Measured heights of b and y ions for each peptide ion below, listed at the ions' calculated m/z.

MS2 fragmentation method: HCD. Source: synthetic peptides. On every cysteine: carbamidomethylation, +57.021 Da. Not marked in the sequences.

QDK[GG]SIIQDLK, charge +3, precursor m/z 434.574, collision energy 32
147.113 <47%> [y1],
244.093 <27%> [b2],
260.197 <100%> [y2],
308.687 <5%> [y5++],
375.224 <31%> [y3],
503.282 <73%> [y4],
573.263 <5%> [b4],
616.366 <100%> [y5],
686.347 <9%> [b5],
729.451 <8%> [y6],
816.483 <11%> [y7]

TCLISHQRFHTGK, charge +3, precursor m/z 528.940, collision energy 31
147.113 <8%> [y1],
204.134 <7%> [y2],
262.086 <33%> [b2],
305.182 <13%> [y3],
375.170 <8%> [b3],
442.241 <3%> [y4],
505.768 <10%> [y8++],
549.284 <38%> [y9++],
589.309 <4%> [y5],
605.826 <53%> [y10++],
640.819 <4%> [b10++],
662.368 <100%> [y11++],
719.854 <2%> [b12++],
742.383 <23%> [y12++],
873.469 <5%> [y7],
1010.528 <3%> [y8],
1097.560 <8%> [y9]

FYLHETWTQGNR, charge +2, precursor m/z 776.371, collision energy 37
175.119 <16%> [y1],
289.162 <2%> [y2],
311.139 <33%> [b2],
346.183 <11%> [y3],
474.242 <11%> [y4],
561.282 <7%> [b4],
564.763 <29%> [y9++],
575.290 <23%> [y5],
690.325 <4%> [b5],
761.369 <33%> [y6],
862.417 <90%> [y7],
991.459 <100%> [y8],
1128.518 <61%> [y9],
1241.602 <16%> [y10]

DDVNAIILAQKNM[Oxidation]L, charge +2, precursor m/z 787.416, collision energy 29
231.061 <11%> [b2],
279.137 <8%> [y2],
330.130 <15%> [b3],
393.180 <11%> [y3],
444.173 <19%> [b4],
515.210 <100%> [b5],
521.275 <35%> [y4],
628.294 <45%> [b6],
649.334 <26%> [y5],
720.371 <51%> [y6],
721.869 <5%> [b13++],
741.378 <18%> [b7],
833.455 <54%> [y7],
854.462 <6%> [b8],
925.499 <4%> [b9],
946.539 <59%> [y8],
1059.623 <20%> [y9],
1130.660 <6%> [y10],
1244.703 <3%> [y11],
1295.695 <2%> [b12]

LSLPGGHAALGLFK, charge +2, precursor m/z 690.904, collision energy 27
147.113 <2%> [y1],
201.123 <5%> [b2],
294.181 <4%> [y2],
457.266 <1%> [y9++],
464.287 <2%> [y4],
485.777 <2%> [y10++],
525.303 <2%> [b6],
534.303 <100%> [y11++],
590.846 <19%> [y12++],
634.362 <5%> [y13++],
648.408 <2%> [y6],
719.445 <3%> [y7],
856.504 <2%> [y8],
913.525 <2%> [y9],
970.547 <5%> [y10],
1067.600 <33%> [y11],
1087.626 <3%> [b12],
1234.694 <2%> [b13]

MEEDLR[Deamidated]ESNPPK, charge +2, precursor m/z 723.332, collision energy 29
147.113 <5%> [y1],
244.166 <19%> [y2],
261.090 <66%> [b2],
341.218 <100%> [y3],
390.133 <19%> [b3],
455.261 <10%> [y4],
505.160 <29%> [b4],
542.293 <23%> [y5],
618.244 <11%> [b5],
671.336 <68%> [y6],
828.421 <28%> [y7],
941.505 <14%> [y8],
1056.532 <13%> [y9],
1105.447 <4%> [b9],
1185.575 <30%> [y10]

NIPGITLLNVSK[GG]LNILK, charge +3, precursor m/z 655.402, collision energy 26
228.134 <12%> [b2],
260.197 <1%> [y2],
487.324 <1%> [y4],
600.408 <1%> [y5],
709.424 <2%> [b7],
735.456 <2%> [y12++],
820.509 <2%> [y14++],
842.546 <1%> [y6],
869.035 <100%> [y15++],
929.578 <4%> [y7],
1028.646 <1%> [y8],
1142.689 <2%> [y9],
1255.773 <2%> [y10]

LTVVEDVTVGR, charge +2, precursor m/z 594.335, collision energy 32
175.119 <5%> [y1],
215.139 <32%> [b2],
232.140 <9%> [y2],
314.207 <8%> [b3],
331.209 <6%> [y3],
413.276 <3%> [b4],
432.257 <19%> [y4],
437.735 <2%> [y8++],
531.325 <33%> [y5],
646.352 <45%> [y6],
657.345 <1%> [b6],
775.394 <100%> [y7],
857.461 <1%> [b8],
874.463 <97%> [y8],
973.531 <57%> [y9],
1074.579 <12%> [y10]

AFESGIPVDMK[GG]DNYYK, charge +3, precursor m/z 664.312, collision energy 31
147.113 <7%> [y1],
219.113 <30%> [b2],
310.176 <8%> [y2],
348.155 <5%> [b3],
472.727 <1%> [y6++],
473.239 <3%> [y3],
492.209 <3%> [b5],
538.247 <3%> [y7++],
587.282 <8%> [y4],
595.761 <3%> [y8++],
605.293 <3%> [b6],
645.295 <3%> [y9++],
693.822 <100%> [y10++],
702.309 <9%> [y5],
750.364 <4%> [y11++],
778.874 <1%> [y12++],
822.390 <3%> [y13++],
886.912 <2%> [y14++],
944.447 <9%> [y6],
1075.488 <8%> [y7],
1190.515 <20%> [y8],
1289.583 <4%> [y9],
1386.636 <32%> [y10]